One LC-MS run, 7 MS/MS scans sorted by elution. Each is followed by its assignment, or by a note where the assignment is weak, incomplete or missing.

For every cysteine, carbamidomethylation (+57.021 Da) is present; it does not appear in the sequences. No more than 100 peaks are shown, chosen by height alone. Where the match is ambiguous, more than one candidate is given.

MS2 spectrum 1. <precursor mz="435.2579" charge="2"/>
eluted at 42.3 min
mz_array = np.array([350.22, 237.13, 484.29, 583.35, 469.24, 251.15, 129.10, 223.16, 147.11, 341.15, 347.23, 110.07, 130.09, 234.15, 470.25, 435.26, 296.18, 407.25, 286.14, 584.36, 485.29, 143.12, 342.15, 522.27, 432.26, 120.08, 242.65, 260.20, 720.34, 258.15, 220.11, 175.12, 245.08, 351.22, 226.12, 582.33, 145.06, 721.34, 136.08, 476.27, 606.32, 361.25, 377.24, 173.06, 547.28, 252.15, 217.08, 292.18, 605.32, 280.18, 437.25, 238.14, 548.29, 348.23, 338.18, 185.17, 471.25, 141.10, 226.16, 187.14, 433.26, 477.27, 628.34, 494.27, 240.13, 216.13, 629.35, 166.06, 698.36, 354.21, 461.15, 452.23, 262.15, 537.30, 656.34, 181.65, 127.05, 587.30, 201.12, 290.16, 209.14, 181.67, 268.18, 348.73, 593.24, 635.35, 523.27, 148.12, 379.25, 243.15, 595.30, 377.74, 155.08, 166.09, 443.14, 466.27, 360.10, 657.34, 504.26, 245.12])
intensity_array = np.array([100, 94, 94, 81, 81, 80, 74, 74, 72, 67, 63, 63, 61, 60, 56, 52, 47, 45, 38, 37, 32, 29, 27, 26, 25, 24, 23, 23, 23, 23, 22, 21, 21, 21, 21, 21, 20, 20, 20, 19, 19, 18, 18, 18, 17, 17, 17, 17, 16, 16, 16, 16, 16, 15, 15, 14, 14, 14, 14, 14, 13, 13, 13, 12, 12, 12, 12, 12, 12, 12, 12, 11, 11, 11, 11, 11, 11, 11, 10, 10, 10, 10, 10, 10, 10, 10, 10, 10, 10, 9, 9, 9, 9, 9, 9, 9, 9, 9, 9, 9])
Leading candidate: no confident match
Part of the spectrum fits: KPGADLDEDTIK [z=3] - 147.11 is y1 | 226.16 is b2 | 260.20 is y2 | 354.21 is b4 | 361.25 is y3 | 469.24 is b5 | 476.27 is y4 | 582.33 is b6 | 605.32 is y5 | 720.34 is y6

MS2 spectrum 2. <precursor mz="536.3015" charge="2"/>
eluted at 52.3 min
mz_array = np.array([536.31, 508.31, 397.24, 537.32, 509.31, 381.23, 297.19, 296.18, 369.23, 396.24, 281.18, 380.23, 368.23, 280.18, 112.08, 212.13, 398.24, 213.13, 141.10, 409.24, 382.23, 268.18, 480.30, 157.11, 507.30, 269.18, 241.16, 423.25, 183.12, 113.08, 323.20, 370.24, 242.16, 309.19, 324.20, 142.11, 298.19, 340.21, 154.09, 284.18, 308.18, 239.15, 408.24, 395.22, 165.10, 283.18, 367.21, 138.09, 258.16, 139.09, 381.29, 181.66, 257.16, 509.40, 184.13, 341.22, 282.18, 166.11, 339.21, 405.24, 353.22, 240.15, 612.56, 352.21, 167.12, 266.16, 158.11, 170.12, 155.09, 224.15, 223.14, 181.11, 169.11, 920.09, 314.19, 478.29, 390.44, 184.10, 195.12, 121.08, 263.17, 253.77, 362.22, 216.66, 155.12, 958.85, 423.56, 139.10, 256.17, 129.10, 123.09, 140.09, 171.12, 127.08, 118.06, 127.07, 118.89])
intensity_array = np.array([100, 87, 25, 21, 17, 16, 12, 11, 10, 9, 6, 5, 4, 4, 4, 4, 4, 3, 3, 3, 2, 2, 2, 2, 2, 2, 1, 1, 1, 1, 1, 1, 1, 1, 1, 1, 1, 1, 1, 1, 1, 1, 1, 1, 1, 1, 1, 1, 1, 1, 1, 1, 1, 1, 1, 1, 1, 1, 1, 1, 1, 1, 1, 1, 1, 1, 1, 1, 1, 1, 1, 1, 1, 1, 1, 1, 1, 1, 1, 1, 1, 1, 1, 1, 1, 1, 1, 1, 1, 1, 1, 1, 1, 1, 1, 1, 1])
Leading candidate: none found

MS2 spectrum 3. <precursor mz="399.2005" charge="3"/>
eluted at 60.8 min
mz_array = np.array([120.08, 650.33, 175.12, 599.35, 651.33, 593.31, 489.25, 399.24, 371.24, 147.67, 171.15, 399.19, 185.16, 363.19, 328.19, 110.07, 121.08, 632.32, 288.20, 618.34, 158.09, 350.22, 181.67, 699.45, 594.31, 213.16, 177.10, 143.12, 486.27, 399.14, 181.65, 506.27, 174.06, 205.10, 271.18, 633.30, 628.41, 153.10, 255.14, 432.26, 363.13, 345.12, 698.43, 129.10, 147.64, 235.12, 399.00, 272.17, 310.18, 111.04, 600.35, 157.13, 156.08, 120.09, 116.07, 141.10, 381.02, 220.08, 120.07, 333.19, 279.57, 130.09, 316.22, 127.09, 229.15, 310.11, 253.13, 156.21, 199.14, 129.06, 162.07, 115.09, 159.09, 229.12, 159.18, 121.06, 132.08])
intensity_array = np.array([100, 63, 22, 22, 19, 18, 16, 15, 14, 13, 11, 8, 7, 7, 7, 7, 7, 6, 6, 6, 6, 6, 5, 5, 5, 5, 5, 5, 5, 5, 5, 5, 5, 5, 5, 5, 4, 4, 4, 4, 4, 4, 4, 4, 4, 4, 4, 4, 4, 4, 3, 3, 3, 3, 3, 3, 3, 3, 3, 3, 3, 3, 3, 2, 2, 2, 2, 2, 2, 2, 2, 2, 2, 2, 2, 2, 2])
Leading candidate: unknown

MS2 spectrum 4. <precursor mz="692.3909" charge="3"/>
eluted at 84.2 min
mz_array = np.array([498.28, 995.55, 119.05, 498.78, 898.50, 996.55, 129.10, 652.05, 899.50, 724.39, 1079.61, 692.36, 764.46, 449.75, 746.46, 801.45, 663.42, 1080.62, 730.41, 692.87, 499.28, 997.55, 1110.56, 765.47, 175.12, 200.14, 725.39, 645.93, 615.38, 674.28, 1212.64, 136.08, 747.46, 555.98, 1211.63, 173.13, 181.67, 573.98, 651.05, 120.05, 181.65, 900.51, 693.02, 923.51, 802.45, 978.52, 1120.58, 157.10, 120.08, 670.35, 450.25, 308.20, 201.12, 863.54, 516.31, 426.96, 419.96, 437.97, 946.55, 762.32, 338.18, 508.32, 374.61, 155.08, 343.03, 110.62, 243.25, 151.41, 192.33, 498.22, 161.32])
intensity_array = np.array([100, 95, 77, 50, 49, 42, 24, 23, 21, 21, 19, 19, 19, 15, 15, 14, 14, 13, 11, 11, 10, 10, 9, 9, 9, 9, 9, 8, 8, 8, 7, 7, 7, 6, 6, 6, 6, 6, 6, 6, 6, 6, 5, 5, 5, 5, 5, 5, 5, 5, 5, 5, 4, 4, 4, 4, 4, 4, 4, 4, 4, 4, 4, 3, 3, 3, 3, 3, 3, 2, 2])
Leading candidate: no reliable match
Part of the spectrum fits: GVAKPPITVTDPPADVVIER [z=3] - 157.10 is b2 | 175.12 is y1 | 516.31 is y4 | 615.38 is y5 | 663.42 is b7 | 730.41 is y6 | 764.46 is b8 | 801.45 is y7 | 863.54 is b9 | 898.50 is y8 | 995.55 is y9 | 1079.61 is b11 | 1211.63 is y11

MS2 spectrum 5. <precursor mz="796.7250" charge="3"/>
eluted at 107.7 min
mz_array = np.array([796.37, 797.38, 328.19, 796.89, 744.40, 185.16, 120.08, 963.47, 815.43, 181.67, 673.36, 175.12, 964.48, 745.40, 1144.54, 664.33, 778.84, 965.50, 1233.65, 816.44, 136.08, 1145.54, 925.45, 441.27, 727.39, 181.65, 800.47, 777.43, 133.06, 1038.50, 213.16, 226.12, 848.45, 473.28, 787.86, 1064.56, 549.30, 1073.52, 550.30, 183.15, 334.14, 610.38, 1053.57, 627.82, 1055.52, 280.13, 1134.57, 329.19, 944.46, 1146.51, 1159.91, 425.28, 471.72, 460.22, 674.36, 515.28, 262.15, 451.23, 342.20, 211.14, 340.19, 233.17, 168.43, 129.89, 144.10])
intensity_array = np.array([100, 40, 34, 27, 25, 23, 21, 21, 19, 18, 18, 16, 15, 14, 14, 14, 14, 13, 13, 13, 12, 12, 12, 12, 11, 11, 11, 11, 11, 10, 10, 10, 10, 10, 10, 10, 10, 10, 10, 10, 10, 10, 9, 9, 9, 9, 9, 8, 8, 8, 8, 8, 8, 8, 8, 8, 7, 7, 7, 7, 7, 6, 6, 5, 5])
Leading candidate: no confident match

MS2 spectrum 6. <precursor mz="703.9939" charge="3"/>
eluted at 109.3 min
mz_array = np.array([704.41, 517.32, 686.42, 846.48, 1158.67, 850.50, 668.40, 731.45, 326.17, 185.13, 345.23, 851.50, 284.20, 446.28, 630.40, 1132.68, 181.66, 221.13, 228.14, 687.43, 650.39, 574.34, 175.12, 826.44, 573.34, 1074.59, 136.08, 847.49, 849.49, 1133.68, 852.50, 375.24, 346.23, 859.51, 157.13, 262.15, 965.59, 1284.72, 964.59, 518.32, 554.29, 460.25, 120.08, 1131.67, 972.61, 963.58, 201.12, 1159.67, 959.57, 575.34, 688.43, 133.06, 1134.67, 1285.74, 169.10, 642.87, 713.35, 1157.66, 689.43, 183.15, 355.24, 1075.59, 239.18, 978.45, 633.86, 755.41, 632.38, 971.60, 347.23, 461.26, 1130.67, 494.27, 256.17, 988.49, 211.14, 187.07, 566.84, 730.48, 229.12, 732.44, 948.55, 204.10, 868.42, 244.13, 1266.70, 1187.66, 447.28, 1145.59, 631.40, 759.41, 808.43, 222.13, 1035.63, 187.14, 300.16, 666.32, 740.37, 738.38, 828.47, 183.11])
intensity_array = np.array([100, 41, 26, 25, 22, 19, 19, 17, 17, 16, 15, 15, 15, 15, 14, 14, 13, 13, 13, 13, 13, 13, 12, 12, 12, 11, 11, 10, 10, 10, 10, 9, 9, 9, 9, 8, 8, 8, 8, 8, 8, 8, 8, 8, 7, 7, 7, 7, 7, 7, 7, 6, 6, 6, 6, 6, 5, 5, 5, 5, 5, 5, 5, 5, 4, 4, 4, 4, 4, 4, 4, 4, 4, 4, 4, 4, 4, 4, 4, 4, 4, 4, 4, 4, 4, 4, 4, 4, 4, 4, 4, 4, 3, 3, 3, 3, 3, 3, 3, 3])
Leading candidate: none found

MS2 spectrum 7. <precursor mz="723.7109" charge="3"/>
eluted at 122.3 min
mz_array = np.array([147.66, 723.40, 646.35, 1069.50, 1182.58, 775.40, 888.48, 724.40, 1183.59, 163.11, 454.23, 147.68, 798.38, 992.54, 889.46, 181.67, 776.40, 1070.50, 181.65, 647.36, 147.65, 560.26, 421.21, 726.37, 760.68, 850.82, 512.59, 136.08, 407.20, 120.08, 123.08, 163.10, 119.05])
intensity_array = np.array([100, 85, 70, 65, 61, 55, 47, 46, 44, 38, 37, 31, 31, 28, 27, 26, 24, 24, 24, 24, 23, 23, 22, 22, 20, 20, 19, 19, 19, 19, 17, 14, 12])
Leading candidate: DGVVAHFVEDLVLEGTLEAR
Est. probability: 0.90
Identified fragments: 646.35 is y6 | 775.40 is y7 | 888.48 is y8 | 1069.50 is b10 | 1182.58 is b11 | 120.08 is imm. F | 647.36 is y6 13C | 1070.50 is b10 13C

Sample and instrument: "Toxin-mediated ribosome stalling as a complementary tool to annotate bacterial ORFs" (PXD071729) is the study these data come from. The sample under study is from Mycobacterium tuberculosis H37Rv. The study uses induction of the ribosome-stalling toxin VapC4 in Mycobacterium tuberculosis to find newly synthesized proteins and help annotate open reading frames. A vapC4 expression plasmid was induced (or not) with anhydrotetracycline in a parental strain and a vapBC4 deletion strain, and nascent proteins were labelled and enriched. Peptides were generated by digestion with trypsin. Analysis was carried out on Orbitrap Eclipse.